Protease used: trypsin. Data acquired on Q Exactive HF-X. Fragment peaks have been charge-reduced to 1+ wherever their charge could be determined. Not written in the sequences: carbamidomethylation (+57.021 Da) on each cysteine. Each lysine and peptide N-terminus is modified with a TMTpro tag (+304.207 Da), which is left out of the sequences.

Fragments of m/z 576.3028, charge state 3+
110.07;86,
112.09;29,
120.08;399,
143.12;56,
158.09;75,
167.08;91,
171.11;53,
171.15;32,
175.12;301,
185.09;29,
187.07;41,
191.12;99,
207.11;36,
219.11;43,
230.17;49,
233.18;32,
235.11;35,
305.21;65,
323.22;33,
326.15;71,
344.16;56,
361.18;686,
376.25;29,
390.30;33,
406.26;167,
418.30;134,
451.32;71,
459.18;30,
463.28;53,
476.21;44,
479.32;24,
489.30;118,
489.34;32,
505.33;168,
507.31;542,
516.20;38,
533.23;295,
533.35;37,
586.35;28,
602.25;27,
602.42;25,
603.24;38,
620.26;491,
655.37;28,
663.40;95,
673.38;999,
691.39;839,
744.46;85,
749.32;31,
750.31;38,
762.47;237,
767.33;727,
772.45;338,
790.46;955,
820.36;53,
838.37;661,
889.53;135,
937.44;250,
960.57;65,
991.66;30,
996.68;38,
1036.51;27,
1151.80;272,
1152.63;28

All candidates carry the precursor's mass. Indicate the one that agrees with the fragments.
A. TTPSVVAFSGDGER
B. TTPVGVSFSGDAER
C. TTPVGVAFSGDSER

Which one? A, TTPSVVAFSGDGER. Matched ions (b and y): 15 for A, 3 for B and 3 for C.

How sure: firm, 99%
Marked peaks:
673.38 → b4-H2O
790.46 → b5
691.39 → b4
767.33 → y7
361.18 → y3
838.37 → y8
507.31 → b2
620.26 → y6
120.08 → imm F
772.45 → b5-H2O
175.12 → y1
533.23 → y5
937.44 → y9
762.47 → a5
406.26 → b1
889.53 → b6
489.30 → b2-H2O
191.12 → int. AF-CO
663.40 → a4
167.08 → int. PS-H2O
158.09 → y1-NH3
305.21 → intact tag
960.57 → b7
143.12 → int. VA-CO
344.16 → y3-NH3
171.11 → int. VA
820.36 → y8-H2O
476.21 → y4
219.11 → int. AF
187.07 → int. GE
516.20 → y5-NH3
603.24 → y6-NH3
750.31 → y7-NH3
207.11 → int. FS-CO
235.11 → int. FS
749.32 → y7-H2O
459.18 → y4-NH3
112.09 → imm R-NH3
185.09 → int. PS
586.35 → b3-H2O
602.25 → y6-H2O
1036.51 → y10
479.32 → a2